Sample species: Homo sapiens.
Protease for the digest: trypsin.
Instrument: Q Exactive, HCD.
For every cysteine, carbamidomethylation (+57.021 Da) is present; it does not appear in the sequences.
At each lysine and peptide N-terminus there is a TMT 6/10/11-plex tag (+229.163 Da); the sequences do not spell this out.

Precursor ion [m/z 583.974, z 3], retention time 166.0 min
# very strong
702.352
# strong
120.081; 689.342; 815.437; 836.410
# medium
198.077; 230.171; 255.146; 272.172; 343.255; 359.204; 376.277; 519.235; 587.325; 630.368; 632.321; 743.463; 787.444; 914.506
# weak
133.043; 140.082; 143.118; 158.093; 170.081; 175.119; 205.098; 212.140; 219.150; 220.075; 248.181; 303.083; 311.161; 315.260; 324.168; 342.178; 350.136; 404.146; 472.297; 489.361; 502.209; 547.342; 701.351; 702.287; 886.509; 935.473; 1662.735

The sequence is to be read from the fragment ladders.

Precursor neutral mass is 1748.900 Da (m/z 583.974, charge state 3+).

y ions in order from the C-terminus, measured from water plus a proton (19.018):
y1 175.119: +156.101 = R
y2 272.172: +97.053 = P
y3 359.204: +87.032 = S
y4 519.235: +160.031 = C(+57.02)
y5 632.321: +113.086 = L/I
y6 689.342: +57.021 = G
y7 836.410: +147.068 = F
y8 935.473: +99.063 = V
Delta mass, final y ion to intact peptide (MH+): 814.43 = a gap of unknown composition

Stepping through the b ions from the N-terminus, beginning from a proton (1.007):
b1 343.255: +342.248 = L/I with the terminal +229.16
b2 472.297: +129.042 = E
b3 587.325: +115.028 = D
b4 702.352: +115.027 = D
b5 815.437: +113.085 = L/I
b6 914.506: +99.069 = V

Sequence matched: IEDDLVFGICSPR (theoretical mass 1748.897 Da). The masses do not tell L from I, so that choice is not read from the ladders.

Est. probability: 99%
Fragment assignments:
F immonium 120.081
C(cam) immonium 133.043
y1-NH3 158.093
y1 175.119
int. FG 205.098
whole tag 230.171
y2-NH3 255.146
y2 272.172
a1 315.260
y3-NH3 342.178
b1 343.255
y3 359.204
b2 472.297
y4-NH3 502.209
y4 519.235
b3 587.325
y5 632.321
y6 689.342
b4 702.352
a5 787.444
b5 815.437
y7 836.410
a6 886.509
b6 914.506
y8 935.473